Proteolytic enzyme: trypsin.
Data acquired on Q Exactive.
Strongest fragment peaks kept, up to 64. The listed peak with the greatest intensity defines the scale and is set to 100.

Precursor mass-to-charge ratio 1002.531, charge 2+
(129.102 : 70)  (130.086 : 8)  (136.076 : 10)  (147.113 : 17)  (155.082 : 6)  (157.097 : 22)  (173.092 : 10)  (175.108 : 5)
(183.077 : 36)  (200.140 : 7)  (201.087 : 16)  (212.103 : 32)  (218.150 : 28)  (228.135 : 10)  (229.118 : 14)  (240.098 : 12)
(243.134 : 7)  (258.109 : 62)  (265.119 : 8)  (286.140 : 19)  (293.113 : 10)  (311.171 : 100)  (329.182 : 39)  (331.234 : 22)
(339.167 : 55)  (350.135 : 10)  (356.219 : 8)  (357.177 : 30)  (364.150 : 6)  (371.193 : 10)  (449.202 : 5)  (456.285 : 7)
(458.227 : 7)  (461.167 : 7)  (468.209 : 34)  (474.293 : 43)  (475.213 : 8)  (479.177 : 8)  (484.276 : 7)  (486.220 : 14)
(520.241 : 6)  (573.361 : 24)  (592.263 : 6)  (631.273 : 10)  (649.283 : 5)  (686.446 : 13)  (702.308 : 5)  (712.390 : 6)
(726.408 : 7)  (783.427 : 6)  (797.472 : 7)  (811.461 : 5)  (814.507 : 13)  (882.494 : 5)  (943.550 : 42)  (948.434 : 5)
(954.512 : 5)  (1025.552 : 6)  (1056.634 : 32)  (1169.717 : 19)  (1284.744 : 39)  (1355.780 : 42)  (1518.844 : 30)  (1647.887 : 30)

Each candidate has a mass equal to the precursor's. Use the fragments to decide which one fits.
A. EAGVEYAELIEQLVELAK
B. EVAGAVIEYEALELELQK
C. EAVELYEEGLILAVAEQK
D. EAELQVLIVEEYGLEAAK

A: EAGVEYAELIEQLVELAK.

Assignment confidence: highly likely, 95%
Interpreted peaks: 129.102 y1-H2O, 130.086 y1-NH3, 136.076 imm. Y, 147.113 y1, 157.097 int. GV, 173.092 a2, 183.077 b2-H2O, 200.140 y2-H2O, 201.087 b2, 218.150 y2, 228.135 int. AGV, 229.118 int. VE, 240.098 b3-H2O, 243.134 int. EL, 258.109 b3, 265.119 int. EY-CO, 286.140 int. GVE, 293.113 int. EY, 329.182 a4, 331.234 y3, 339.167 b4-H2O, 356.219 int. ELI, 357.177 b4, 364.150 int. EYA, 371.193 int. IEQ, 449.202 int. GVEY, 458.227 a5, 468.209 b5-H2O, 484.276 int. LIEQ, 486.220 b5, 631.273 b6-H2O, 649.283 b6, 702.308 b7-H2O, 1284.744 y11, 1355.780 y12, 1518.844 y13, 1647.887 y14